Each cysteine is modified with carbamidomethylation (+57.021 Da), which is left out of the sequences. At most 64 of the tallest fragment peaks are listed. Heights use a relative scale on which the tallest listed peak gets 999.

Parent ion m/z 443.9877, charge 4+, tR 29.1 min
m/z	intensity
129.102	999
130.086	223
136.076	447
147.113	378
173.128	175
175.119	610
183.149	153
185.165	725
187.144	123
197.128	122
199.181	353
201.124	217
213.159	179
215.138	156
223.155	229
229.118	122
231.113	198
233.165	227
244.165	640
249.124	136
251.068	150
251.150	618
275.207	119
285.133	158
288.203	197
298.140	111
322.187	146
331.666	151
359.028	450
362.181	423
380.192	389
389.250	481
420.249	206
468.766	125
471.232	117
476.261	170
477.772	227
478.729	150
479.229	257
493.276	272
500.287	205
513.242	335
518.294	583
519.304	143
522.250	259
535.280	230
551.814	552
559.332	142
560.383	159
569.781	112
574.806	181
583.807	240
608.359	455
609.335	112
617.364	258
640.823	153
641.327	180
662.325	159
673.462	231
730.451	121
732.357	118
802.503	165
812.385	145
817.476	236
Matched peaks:
175.119 y1
288.203 y2
389.250 y3
518.294 y4
617.364 y5
730.451 y6
817.476 y7
477.772 y8 2+
535.280 y9 2+
583.807 y10 2+
640.823 y11 2+
251.150 b2
380.192 b3
493.276 b4
478.729 b8 2+
522.250 b9 2+
500.287 y4-H2O
468.766 y8-H2O 2+
574.806 y10-H2O 2+
362.181 b3-H2O
513.242 b9-H2O 2+
569.781 b10-H2O 2+
223.155 a2
641.327 y11 2+ iso1
Best match: HLELNPDHSIVETLR
ID confidence: confident, 99%
Other candidates: none in contention
Chemical formula: C77H125N23O25; Theoretical neutral mass: 1771.9217 Da; Precursor error: -0.0 ppm; Bond coverage: 13 of 14; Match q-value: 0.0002; Precursor neutral mass: 1771.922 Da

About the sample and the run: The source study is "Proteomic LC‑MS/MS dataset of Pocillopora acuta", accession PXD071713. Source organism: Pocillopora acuta. Experimental condition: material: whole larvae (pool of 10); time: stage 4 settler. The peptides result from digestion with trypsin. The spectra come from Q Exactive HF, and fragmentation was by HCD.